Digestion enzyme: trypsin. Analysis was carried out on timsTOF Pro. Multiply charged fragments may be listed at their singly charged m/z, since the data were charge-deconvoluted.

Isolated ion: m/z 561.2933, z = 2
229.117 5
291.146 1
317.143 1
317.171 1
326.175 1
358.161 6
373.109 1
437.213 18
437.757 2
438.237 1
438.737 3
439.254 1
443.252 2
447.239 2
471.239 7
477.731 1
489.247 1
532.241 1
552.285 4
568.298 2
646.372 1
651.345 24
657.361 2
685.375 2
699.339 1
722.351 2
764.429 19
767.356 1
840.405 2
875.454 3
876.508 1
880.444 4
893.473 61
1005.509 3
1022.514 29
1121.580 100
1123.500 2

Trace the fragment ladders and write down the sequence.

A neutral mass of 1120.572 Da follows from the precursor at m/z 561.2933 with charge 2+.

y ions, from the C-terminus, starting at water plus a proton (19.018):
y 437.213: +418.195 = a gap, left open
y 651.345: +214.132 = a gap consistent with L/I + T
y 764.429: +113.084 = L/I
y 893.473: +129.044 = E
y 1022.514: +129.041 = E
MH+ minus the last y ion: 99.07 = V

We read the b series from the N-terminus, starting from a proton (1.007):
b2 229.117: +228.110 = a gap consistent with D + L/I, or E + V, or M + P
b3 358.161: +129.044 = E
b4 471.239: +113.078 = L/I
b 685.375: +214.136 = a gap consistent with L/I + T
Remaining mass between the last b ion and MH+ - H2O: 418.19 = a gap, left open

That gives VEEL[214.136][418.195]; these steps do not settle the rest. I and L are not distinguished.

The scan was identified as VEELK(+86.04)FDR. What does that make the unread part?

Gap 214.136 -> K(+86.04) (214.132)
Gap 418.195 -> FDR (418.196)
Whole peptide: calculated 1120.576 Da, measured 1120.572.

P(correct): 0.90
Identified fragments: 229.117 = b2; 317.171 = y4-H2O++; 326.175 = y4++; 358.161 = b3; 437.213 = y3; 438.237 = y6-H2O++; 443.252 = a4; 447.239 = y6++; 471.239 = b4; 552.285 = precursor-H2O++; 651.345 = y4; 685.375 = b5; 764.429 = y5; 875.454 = y6-H2O; 893.473 = y6; 1022.514 = y7; 1121.580 = precursor